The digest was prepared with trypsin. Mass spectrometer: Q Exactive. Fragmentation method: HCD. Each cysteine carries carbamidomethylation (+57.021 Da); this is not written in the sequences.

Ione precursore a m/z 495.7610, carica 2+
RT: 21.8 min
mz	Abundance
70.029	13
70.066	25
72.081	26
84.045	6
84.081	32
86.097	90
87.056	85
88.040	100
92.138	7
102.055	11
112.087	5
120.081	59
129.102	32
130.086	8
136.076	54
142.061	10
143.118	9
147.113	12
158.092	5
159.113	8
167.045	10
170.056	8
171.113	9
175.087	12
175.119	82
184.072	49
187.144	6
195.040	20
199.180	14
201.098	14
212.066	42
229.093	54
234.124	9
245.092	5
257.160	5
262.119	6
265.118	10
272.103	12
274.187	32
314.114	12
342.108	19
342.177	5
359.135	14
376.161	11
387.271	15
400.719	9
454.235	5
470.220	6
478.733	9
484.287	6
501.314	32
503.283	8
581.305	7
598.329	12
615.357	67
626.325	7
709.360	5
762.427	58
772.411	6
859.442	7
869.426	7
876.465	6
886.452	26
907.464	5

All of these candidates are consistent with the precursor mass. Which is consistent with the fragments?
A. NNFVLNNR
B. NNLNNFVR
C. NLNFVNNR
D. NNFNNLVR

It's D: NNFNNLVR.

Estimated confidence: 99%
Peak annotations:
mz,ion
72.081,Imm-V
86.097,Imm-L/I
87.056,a1
112.087,Imm-R-NH3
120.081,Imm-F
158.092,y1-NH3
175.119,y1
201.098,a2
212.066,b2-NH3
229.093,b2
234.124,NF-CO internal
257.160,y2-NH3
262.119,NF internal
274.187,y2
342.177,NNL internal
359.135,b3-NH3
376.161,b3
387.271,y3
484.287,y4-NH3
501.314,y4
598.329,y5-NH3
615.357,y5
762.427,y6
859.442,y7-NH3
876.465,y7